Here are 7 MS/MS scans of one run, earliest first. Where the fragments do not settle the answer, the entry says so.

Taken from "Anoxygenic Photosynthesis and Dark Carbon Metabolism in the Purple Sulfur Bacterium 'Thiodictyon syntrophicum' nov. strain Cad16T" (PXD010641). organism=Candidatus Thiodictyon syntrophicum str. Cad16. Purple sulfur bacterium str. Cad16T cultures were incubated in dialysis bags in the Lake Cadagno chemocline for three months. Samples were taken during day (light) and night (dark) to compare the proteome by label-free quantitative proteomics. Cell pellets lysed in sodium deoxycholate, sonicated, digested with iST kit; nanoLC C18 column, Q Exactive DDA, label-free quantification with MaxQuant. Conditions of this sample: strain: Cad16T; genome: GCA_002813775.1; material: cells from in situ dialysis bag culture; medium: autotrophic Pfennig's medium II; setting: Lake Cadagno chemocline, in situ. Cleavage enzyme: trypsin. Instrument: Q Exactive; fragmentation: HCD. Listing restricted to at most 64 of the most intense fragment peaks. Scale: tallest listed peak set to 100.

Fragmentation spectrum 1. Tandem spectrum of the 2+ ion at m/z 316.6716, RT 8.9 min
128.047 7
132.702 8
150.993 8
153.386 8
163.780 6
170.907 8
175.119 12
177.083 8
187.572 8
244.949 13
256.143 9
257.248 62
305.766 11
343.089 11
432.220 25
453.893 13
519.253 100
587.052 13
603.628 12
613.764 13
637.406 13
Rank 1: no peptide assigned

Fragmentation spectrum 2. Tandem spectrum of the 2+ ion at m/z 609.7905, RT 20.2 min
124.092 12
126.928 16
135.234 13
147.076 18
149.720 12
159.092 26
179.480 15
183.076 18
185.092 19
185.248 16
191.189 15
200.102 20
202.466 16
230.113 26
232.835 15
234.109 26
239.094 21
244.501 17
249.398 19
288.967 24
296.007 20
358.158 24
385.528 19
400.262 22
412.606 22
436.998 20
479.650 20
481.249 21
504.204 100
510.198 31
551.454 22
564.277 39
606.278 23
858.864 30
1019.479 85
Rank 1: AQPSAAEPEYR - 50%; alternatively anything else - 50%
Matched peaks: 564.277 is y4; 1019.479 is y9; 200.102 is b2; 183.076 is b2-NH3

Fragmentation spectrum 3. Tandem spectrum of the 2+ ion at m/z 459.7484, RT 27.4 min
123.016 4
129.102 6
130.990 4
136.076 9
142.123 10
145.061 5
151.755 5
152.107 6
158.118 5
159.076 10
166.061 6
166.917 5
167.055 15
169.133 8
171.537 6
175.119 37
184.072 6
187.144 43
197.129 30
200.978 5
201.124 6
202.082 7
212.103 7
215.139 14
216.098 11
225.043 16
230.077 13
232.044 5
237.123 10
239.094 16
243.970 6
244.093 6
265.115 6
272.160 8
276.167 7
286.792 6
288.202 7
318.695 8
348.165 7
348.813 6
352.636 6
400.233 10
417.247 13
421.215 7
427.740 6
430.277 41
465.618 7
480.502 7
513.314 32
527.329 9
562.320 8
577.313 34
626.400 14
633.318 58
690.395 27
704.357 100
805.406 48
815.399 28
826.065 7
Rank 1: LTASELER - 90%
Mods: none; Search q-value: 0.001
Matched peaks: 175.119 is y1; 417.247 is y3; 633.318 is y5; 704.357 is y6; 805.406 is y7; 215.139 is b2; 197.129 is b2-H2O; 187.144 is a2

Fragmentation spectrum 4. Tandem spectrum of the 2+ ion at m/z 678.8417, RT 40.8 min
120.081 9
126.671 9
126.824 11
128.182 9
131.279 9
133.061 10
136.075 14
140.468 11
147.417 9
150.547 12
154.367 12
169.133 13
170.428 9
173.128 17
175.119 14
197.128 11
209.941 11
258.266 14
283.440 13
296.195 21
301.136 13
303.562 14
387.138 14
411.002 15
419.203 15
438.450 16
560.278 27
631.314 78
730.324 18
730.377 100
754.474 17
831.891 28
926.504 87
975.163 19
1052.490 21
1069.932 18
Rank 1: LSDDPVVAGADAAR - 90%
Mods: none; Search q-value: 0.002
Matched peaks: 175.119 is y1; 560.278 is y6; 631.314 is y7; 730.377 is y8; 926.504 is y10; 173.128 is a2; 169.133 is int(PV-CO); 197.128 is int(PV); 296.195 is int(PVV)

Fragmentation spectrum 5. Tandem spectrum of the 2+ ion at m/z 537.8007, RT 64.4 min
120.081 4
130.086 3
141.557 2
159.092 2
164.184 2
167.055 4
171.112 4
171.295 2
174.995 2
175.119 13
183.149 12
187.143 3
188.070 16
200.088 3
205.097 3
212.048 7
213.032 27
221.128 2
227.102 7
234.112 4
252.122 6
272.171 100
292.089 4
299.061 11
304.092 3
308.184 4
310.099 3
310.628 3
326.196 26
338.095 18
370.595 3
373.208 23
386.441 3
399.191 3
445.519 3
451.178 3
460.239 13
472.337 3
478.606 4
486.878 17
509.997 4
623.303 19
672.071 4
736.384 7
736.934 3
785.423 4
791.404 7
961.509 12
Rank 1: IGLGTFVDPR - 75%; alternatively anything else - 25%
Matched peaks: 175.119 is y1; 272.171 is y2; 791.404 is y7; 961.509 is y9; 171.112 is b2; 785.423 is b8-H2O; 120.081 is imm F

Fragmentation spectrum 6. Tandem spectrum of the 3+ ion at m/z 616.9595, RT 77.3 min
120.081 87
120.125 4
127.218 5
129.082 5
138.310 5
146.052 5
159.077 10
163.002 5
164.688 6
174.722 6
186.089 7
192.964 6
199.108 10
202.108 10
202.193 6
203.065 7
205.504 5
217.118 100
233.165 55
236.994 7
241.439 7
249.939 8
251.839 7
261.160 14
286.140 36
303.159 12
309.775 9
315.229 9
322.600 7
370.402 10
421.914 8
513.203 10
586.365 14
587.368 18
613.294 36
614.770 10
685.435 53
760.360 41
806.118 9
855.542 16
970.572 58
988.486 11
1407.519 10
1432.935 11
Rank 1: no peptide assigned

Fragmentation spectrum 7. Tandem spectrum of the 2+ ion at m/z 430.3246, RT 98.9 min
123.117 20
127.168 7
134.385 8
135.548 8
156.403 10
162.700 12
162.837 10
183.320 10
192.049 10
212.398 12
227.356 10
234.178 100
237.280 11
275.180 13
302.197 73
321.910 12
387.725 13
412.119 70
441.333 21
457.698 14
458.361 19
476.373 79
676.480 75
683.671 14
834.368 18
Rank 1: no reliable match